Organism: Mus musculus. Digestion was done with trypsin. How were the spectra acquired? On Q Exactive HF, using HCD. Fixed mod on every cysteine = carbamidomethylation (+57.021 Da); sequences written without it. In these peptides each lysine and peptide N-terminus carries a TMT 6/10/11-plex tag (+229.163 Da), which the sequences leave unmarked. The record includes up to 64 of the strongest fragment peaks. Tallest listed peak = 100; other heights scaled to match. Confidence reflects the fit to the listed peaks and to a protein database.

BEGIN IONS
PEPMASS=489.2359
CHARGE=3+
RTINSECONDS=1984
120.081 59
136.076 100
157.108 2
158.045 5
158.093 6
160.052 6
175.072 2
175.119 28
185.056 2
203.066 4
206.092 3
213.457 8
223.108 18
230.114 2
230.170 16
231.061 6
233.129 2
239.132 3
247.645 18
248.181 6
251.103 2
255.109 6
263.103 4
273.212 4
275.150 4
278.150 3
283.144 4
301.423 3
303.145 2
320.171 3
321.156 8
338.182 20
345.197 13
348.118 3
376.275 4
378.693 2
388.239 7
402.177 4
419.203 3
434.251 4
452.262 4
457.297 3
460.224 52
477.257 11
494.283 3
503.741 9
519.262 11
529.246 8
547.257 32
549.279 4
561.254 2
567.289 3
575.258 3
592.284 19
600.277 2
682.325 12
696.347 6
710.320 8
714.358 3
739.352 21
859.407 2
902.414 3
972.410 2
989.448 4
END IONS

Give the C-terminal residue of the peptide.
Residue: arginine (R).

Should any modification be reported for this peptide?
No modifications to list.

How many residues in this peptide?
A total of 9 residues.

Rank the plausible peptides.
DDSYFDRYR (99%)

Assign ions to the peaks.
136.076 → imm. Y
120.081 → imm. F
460.224 → b2
547.257 → b3
175.119 → y1
739.352 → y5-NH3
338.182 → y2
592.284 → y4-NH3
247.645 → y3^2+
223.108 → internal-SY-CO
230.170 → cleaved tag
345.197 → b1
682.325 → a4
477.257 → y3-NH3
519.262 → a3
503.741 → y7^2+
321.156 → y2-NH3
710.320 → b4
529.246 → b3-H2O
158.093 → y1-NH3
203.066 → internal-DS
989.448 → y7-NH3
263.103 → internal-FD
239.132 → y3-NH3^2+
320.171 → y2-H2O
902.414 → y6-NH3
494.283 → y3
419.203 → internal-FDR
185.056 → internal-DS-H2O
251.103 → internal-SY
175.072 → internal-DS-CO
378.693 → y5^2+
561.254 → y8^2+
972.410 → b6
157.108 → y1-H2O

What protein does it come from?
Nuclear receptor coactivator 5 (Ncoa5, Q91W39), residues 141 to 149.